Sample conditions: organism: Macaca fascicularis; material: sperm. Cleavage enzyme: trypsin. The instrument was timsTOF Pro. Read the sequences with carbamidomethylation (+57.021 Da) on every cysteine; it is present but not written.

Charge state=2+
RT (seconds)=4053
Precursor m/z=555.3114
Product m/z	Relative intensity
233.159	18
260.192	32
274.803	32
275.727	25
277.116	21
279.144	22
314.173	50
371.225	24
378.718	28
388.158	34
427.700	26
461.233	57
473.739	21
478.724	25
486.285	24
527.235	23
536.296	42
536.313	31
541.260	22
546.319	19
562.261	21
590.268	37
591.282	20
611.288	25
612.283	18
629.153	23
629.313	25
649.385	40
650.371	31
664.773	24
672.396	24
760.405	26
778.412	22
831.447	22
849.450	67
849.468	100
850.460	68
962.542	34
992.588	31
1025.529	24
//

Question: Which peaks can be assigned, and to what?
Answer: a2 233.159 | y2 260.192 | y3-18 371.225 | b4 461.233 | y4 536.313 | p-18^2 546.319 | y5 649.385 | y6-18 760.405 | y6 778.412 | y7-18 831.447 | y7 849.468 | y8 962.542

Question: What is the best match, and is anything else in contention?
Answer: FLAELFELK
Est. probability: 99%
Runners-up: none

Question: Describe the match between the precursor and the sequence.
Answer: Using the theoretical m/z of 555.3157, one obtains an error of -7.7 ppm.